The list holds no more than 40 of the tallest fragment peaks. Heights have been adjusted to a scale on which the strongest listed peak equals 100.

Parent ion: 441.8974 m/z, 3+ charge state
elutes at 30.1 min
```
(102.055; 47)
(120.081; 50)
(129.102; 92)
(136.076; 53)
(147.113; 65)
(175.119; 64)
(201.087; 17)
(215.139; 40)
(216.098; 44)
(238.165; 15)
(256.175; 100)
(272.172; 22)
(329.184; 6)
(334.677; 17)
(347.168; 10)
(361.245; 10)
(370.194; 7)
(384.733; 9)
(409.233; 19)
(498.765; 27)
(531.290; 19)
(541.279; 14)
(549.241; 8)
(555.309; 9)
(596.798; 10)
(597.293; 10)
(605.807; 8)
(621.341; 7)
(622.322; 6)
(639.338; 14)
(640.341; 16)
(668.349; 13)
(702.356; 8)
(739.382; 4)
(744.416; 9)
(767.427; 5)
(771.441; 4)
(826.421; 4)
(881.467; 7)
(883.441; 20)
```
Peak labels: 147.11 [y1 +K], 361.25 [y3 +TI], 639.34 [y5 +YD], 767.43 [y6 +K], 881.47 [y7 +N], 541.28 [y9 2+ +AE], 605.81 [y10 2+ +E], 129.10 [y1-H2O], 596.80 [y10-H2O 2+], 597.29 [y10-NH3 2+], 215.14 [a2], 102.06 [immonium E], 136.08 [immonium Y]
Best hit: IEAENKYDTIK
Match confidence: 99%
Modified residues: none | Calculated mass: 1322.6718 Da | Bond coverage: 7 of 10 | Protein: Structural maintenance of chromosomes protein 6 (Smc6, Q924W5) | Residues: 780-790

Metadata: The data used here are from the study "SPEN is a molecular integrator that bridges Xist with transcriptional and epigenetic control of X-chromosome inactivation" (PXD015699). Sample origin: Mus musculus. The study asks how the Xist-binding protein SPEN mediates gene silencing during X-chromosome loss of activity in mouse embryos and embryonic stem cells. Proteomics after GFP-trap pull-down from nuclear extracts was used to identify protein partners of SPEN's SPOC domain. The sample: material: nuclear extract; extract: GFP-trap immunoprecipitate. Enzyme used for proteolysis: trypsin. Fragmentation: HCD; instrument: Q Exactive HF-X.